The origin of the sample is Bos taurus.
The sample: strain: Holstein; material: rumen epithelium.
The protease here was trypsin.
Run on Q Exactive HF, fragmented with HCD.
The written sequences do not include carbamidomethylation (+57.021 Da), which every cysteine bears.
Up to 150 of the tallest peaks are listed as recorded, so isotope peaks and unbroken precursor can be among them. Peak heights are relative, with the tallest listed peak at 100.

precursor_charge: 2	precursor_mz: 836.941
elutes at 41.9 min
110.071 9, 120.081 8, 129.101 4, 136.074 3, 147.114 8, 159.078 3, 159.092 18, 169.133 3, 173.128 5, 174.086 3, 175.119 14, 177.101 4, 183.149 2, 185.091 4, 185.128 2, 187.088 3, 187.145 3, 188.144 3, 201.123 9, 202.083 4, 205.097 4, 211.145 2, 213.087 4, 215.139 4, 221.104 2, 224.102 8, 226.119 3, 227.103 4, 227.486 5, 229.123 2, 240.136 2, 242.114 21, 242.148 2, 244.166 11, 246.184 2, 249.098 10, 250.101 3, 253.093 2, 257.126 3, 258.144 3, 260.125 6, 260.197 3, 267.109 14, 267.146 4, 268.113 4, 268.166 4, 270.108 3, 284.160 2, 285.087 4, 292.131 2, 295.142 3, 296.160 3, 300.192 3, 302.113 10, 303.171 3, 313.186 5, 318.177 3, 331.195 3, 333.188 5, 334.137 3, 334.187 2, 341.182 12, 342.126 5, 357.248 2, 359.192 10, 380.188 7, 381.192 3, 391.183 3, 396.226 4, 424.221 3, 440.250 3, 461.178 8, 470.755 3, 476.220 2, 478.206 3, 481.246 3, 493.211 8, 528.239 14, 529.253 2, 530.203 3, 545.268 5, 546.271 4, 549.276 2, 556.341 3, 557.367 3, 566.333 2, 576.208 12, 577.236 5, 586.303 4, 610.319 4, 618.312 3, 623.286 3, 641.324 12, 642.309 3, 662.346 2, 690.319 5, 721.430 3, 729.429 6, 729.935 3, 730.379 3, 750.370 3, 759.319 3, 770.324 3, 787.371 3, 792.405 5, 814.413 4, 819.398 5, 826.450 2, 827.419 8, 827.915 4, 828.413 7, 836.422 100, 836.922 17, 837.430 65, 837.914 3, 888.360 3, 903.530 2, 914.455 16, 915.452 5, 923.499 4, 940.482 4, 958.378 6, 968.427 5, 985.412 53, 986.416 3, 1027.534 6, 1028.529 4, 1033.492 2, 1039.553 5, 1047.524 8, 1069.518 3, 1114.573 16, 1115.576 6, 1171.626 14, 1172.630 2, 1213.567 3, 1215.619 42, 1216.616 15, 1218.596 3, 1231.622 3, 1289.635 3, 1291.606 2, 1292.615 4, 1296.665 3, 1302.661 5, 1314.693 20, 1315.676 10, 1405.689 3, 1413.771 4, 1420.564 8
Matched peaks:
- y1 +K, 147.114
- y3 +DE, 391.183
- y4 +H, 528.239
- y5 +L, 641.324
- y7 +SV, 827.419
- y8 +S, 914.455
- y9 +L, 1027.534
- y10 +S, 1114.573
- y11 +T, 1215.619
- y12 +V, 1314.693
- y13 +V, 1413.771
- b2 +GT, 159.078
- b3 +T, 260.125
- b4 +V, 359.192
- y1-H2O, 129.101
- y2-H2O, 258.144
- y10-NH3²⁺, 549.276
- y12-H2O, 1296.665
- b3-H2O, 242.114
- b4-H2O, 341.182
- b5-H2O, 440.250
- a4, 331.195
- int(TVV), 300.192
- immonium H, 110.071
- y8 13C, 915.452
- y9 13C, 1028.529
- y10 13C, 1115.576
- y11 13C, 1216.616
What it could be:
1) GTTVVTSLSSVLHDEK (confidence 99%)
Modified residues: none
Elemental formula: C71H121N19O27
Calculated monoisotopic mass: 1671.8679 Da
Explained intensity: 26%
Bond coverage: 12 of 15
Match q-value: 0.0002
Order taken from the database: G1-T2, S10-V11, D14-E15